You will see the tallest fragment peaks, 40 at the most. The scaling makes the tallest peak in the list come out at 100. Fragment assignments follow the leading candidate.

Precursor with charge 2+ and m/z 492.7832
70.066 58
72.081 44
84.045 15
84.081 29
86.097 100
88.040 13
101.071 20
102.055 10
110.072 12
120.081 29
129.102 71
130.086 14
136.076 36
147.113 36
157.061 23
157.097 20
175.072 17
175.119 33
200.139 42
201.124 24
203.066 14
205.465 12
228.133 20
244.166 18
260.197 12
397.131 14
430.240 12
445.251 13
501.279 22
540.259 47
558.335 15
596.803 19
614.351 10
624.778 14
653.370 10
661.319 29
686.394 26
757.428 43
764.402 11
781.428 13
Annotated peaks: 175.119 y1 +R | 445.251 y4 +AAQ | 558.335 y5 +L | 686.394 y6 +Q | 757.428 y7 +A | 228.133 b2 +NL | 200.139 a2 | 84.045 Q-NH3 immonium | 86.097 L/I immonium | 101.071 Q immonium
Best hit: NLAQLAAQR, 99%
PTMs: none
Molecular formula: C41H73N15O13
Calculated mass: 983.5512 Da
Explained intensity: 32%
Backbone bonds with an ion: 5 of 8
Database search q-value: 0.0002

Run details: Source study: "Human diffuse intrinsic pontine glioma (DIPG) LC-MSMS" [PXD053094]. Species: Homo sapiens. Experimental condition: material: anti-Flag immunoprecipitate from whole-cell lysate; extract: Flag affinity pull-down, SDS-PAGE gel bands. The digesting enzyme was trypsin. Acquisition: HCD on Q Exactive HF.